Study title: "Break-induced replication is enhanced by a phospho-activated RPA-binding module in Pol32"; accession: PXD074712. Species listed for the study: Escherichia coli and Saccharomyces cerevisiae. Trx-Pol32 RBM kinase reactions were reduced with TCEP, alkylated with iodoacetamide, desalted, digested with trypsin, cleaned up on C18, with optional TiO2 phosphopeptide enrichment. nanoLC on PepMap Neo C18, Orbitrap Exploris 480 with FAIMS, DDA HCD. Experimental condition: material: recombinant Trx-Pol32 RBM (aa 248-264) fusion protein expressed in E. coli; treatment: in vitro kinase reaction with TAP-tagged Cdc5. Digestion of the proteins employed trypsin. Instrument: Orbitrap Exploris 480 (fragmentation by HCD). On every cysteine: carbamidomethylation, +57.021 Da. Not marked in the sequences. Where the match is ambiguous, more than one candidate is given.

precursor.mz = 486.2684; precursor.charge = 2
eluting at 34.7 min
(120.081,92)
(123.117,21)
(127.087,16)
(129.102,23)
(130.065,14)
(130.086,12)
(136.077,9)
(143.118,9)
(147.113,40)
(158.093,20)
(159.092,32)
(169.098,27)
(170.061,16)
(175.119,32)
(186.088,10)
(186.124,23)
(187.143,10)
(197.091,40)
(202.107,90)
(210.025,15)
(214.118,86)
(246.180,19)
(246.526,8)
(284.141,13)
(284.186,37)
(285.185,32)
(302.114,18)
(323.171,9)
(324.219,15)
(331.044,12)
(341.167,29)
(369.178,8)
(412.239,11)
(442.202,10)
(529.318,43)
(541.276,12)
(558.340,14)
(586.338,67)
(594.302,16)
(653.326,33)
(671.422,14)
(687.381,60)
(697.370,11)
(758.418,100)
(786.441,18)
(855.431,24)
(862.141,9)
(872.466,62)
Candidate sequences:
* VNATGPWVK, probability 99%
Modified residues: none; Elemental formula: C45H70N12O12; Share of listed intensity explained: 51%; Bonds covered: 7 of 8; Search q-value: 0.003; Protein: Aerobic glycerol-3-phosphate dehydrogenase (glpD, P13035); Residues: 203-211; Taxon: Escherichia coli; Specificity: one end was not made by the enzyme
Explained peaks:
mz,ion
147.113,y1
246.180,y2
529.318,y4
586.338,y5
687.381,y6
758.418,y7
872.466,y8
214.118,b2
129.102,y1-H2O
130.086,y1-NH3
855.431,y8-NH3
197.091,b2-NH3
369.178,b4-NH3
186.124,a2
158.093,int(NA-CO)
186.088,int(NA)
284.141,int(PW)
159.092,W immonium